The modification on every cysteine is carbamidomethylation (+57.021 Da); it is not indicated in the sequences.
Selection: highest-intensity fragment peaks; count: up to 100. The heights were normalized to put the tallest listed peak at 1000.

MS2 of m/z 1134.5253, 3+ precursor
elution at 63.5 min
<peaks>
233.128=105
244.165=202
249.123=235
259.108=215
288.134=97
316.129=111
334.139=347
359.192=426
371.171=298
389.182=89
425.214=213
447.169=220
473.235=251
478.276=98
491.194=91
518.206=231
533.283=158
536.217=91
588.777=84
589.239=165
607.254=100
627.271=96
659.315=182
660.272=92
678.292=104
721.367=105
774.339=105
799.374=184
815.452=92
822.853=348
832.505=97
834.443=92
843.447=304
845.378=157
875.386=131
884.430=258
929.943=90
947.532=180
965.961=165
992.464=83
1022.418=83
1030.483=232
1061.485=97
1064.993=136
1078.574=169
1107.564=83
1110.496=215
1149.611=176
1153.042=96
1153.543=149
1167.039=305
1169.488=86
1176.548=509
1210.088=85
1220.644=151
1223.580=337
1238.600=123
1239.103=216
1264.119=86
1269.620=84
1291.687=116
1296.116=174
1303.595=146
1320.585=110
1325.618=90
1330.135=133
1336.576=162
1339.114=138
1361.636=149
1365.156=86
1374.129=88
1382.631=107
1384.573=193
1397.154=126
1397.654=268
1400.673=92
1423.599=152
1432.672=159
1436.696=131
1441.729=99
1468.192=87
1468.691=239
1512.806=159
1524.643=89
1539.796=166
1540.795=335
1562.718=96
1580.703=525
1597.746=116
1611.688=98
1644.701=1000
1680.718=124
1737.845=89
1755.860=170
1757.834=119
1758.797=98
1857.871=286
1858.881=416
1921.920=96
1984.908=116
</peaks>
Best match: EFGMAAAMN(deam)GIALHGGLIPYGGTFM(ox)TFSDYSR isolated at M+2 - 0.90
Modified residues: deamidation on N9 and oxidation on M25; Theoretical neutral mass: 3398.5410 Da; Species: Cupriavidus necator
Peak assignments: y3 +YSR (425.214) | y5 +SD (627.271) | y6 +F (774.339) | y7 +T (875.386) | y8 +M(ox) (1022.418) | y9 +F (1169.488) | y12 +GGT (1384.573) | y14 +PY (1644.701) | y14^2 (822.853) | y18 (1984.908) | y19^2 +H (1061.485) | y21^2 +AL (1153.543) | y22^2 +I (1210.088) | y23^2 +G (1238.600) | y24^2 +N(deam) (1296.116) | y25^2 +M (1361.636) | y26^2 +A (1397.154) | y27^2 +A (1432.672) | y28^2 +A (1468.192) | b3 +EFG (334.139) | b5 +MA (536.217) | b6 +A (607.254) | b7 +A (678.292) | b18 (1755.860) | y12-CH4SO (1320.585) | y14-CH4SO (1580.703) | y24-CH4SO^2 (1264.119) | y26-CH4SO^2 (1365.156) | y27-CH4SO^2 (1400.673) | b2-H2O (259.108) | b3-H2O (316.129) | b4-H2O (447.169) | b5-H2O (518.206) | b6-H2O (589.239) | b7-H2O (660.272) | b18-H2O (1737.845) | a2 (249.123) | y23^2 isotope (1239.103) | y26^2 isotope (1397.654) | y28^2 isotope (1468.691)

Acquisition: The sample was prepared from Cupriavidus necator H16. Sample conditions: strain: H16 (DSM 428); genome: GCA_000009285.2; material: whole cells; setting: chemostat steady state; medium: minimal medium, ammonium limitation (fructose carbon source); dilution rate: 0.25 per hour. Proteins were proteolysed with trypsin. The fragmentation method was HCD, and the measurements were made on Q Exactive HF.